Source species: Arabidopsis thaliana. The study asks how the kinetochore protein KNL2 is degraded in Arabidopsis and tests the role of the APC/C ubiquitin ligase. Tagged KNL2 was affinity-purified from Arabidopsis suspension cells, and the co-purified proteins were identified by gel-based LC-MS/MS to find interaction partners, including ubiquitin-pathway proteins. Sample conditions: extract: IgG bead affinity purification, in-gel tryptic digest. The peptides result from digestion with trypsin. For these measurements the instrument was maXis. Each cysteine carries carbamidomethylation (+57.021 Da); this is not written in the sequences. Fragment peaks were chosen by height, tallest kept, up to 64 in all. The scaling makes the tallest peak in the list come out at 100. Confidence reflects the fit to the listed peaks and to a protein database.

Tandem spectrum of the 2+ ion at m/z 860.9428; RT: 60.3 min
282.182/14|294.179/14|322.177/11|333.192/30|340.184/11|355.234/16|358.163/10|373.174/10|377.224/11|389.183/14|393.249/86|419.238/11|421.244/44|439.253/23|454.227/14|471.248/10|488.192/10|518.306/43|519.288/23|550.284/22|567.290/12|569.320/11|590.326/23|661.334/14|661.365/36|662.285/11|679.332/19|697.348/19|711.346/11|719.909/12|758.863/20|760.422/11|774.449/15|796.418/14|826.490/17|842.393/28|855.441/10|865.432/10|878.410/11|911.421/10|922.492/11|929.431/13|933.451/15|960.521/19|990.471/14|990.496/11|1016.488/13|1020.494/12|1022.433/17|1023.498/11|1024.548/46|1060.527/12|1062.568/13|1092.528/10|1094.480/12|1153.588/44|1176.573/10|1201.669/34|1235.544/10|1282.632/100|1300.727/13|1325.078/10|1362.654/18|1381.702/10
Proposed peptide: EPLVEEYSIAASVWK (confidence 0.99)
Elemental formula: C80H121N17O25; Share of listed intensity explained: 46%; Cleavages seen: 10 of 14; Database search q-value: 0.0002; Source protein: AMP deaminase (AMPD, O80452); Location: 746-760; Organism: Arabidopsis thaliana
Matched peaks: 1282.632 y11 | 1024.548 y9 | 1153.588 y10 | 421.244 b4-18 | 661.365 y6 | 333.192 y2 | 842.393 b7-18 | 590.326 y5 | 439.253 b4 | 519.288 y4 | 550.284 b5-18 | 697.348 b6 | 679.332 b6-18 | 774.449 y7 | 796.418 y14^2 | 929.431 b8-18 | 1060.527 b9 | 340.184 b3 | 322.177 b3-18 | 471.248 int LVEE | 1381.702 y12 | 358.163 int VEE
Apparently also in the isolation window: IPAHVLQVIEEELTK (2+), giving 282.182 b3 | 419.238 b4 | 518.306 b5 | 960.521 y8 | 1201.669 y10 | 1300.727 y11